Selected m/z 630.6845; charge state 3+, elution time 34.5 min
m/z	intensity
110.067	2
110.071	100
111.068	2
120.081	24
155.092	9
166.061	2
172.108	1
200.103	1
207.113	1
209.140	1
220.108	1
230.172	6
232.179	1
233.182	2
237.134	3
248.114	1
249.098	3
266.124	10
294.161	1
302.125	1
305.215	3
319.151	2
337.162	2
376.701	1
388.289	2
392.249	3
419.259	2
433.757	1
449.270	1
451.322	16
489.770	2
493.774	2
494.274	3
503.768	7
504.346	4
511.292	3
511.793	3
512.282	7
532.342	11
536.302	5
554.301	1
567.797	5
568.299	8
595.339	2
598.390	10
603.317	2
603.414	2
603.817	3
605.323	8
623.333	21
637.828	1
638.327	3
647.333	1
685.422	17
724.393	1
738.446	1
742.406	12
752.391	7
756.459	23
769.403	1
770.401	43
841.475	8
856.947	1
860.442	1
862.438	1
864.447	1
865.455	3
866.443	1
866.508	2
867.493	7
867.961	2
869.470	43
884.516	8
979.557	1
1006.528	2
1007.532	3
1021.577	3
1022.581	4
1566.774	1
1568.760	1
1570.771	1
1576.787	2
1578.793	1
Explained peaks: imm. H 110.071, b5 770.401, b6 869.470, imm. F 120.081, y4 756.459, b4 623.333, y3 685.422, y1 451.322, a5 742.406, internal-HQ 266.124, y2 598.390, b4-H2O 605.323, y5 884.516, a6 841.475, b7^2+ 503.768, b5-H2O 752.391, y5-NH3 867.493, b8^2+ 567.797, b3 536.302, y6 isotope 1022.581, y6 1021.577, y6^2+ isotope 511.793, tag ion 305.215, y6^2+ 511.292, internal-VH 237.134, b7 isotope 1007.532, b1 392.249, b7 1006.528, a4 595.339, b9^2+ 603.317, y5-H2O 866.508, internal-HQA 337.162, internal-QA-CO 172.108, b2 449.270, internal-QA 200.103, y5-H2O^2+ 433.757, b10-H2O^2+ 637.828, internal-VH-CO 209.140, y4-H2O 738.446
Peptide call: (+304.21)-SGSSFVHQASFK(+304.21), almost certain, 99%
Chemical formula: C73[13C]14H134N18[15N]4O24; Precursor error: +1.3 ppm; Bonds covered: 11 of 11; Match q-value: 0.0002; Source protein: E3 SUMO-protein ligase RanBP2 (RANBP2, P49792); Species: Homo sapiens; Order taken from the database: none

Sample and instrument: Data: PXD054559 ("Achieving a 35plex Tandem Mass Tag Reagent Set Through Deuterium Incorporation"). Sampled organism(s): Homo sapiens. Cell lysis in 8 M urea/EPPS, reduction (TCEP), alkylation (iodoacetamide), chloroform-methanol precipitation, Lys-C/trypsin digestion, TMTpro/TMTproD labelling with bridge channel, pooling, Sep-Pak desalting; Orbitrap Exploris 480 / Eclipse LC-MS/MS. Sample conditions: material: cells. Peptides were generated by digestion with trypsin. Ion dissociation was performed by HCD.